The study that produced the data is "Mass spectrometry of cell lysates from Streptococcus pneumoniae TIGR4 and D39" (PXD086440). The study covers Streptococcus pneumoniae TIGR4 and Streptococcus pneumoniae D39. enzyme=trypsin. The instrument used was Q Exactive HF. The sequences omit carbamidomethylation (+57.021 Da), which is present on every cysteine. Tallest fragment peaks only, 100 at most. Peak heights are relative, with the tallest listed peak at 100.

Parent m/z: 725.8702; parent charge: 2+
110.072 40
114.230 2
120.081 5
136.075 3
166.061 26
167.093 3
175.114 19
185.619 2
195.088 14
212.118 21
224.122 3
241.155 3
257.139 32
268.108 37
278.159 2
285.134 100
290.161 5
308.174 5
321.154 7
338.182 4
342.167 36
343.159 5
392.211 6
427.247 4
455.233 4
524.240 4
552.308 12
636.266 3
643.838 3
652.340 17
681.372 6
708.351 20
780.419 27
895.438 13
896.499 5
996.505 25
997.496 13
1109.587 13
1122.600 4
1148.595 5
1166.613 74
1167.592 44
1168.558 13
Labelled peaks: 110.072 H immonium, 120.081 F immonium, 136.075 Y immonium, 167.093 HG-28 internal, 195.088 HG internal, 257.139 a2, 285.134 b2, 308.174 HGL internal, 321.154 y2-17, 338.182 y2, 427.247 a4, 455.233 b4, 552.308 y4, 652.340 y11(2+), 780.419 y6, 895.438 y7, 996.505 y8, 1109.587 y9, 1148.595 y10-18, 1166.613 y10
Sequence: FHGLTDVETIYR
Confidence: high
Alternative assignments: nothing close
Modified residues: none; Elemental formula: C66H99N17O20; Calculated monoisotopic mass: 1449.7252 Da; Precursor error: +0.4 ppm; Matched intensity: 59%; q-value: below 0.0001; Residues the ladder does not order: V7-E8, T9-I10, Y11-R12